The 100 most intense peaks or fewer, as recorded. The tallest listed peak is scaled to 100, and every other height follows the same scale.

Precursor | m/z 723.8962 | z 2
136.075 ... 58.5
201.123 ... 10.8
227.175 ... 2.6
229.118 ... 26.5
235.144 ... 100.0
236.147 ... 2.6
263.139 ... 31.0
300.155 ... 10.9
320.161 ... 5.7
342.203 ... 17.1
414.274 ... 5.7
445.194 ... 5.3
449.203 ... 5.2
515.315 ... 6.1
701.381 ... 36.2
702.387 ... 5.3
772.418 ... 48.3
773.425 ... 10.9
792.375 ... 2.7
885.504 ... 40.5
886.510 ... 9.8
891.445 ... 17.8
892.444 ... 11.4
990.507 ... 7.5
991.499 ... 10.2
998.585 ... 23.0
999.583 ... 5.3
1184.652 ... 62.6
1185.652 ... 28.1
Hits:
  YVGELLAGETGPLK	high
Mods: none
Formula: C66H107N15O21
Mass error: +0.9 ppm
Share of listed intensity explained: 82%
From protein: Fructose-1,6-bisphosphatase class 1 (fbp, Q88CY9)
Protein's organism: Pseudomonas putida
Observed mass: 1445.778 Da
Fragment ions: immonium Y (136.075); internal LL (227.175); a2 (235.144); a2 isotope (236.147); b2 (263.139); internal GEL (300.155); b3 (320.161); y4 (414.274); b4 (449.203); y5 (515.315); y7 (701.381); y7 isotope (702.387); y8 (772.418); y8 isotope (773.425); y9 (885.504); y9 isotope (886.510); y10 (998.585); y10 isotope (999.583); y12 (1184.652); y12 isotope (1185.652)

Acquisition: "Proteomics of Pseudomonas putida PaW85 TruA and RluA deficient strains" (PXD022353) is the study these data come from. Sample source (organism): Pseudomonas putida KT2440. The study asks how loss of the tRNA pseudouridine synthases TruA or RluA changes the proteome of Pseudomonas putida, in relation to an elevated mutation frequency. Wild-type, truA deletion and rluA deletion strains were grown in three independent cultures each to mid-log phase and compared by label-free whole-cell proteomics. Sample details: strain: PaW85 (KT2440 isogenic); material: whole cells; genotype: wild type; medium: M9 glucose + casamino acids; time: mid-log phase. The peptides come from proteins digested with trypsin. Acquisition was done on LTQ Orbitrap XL.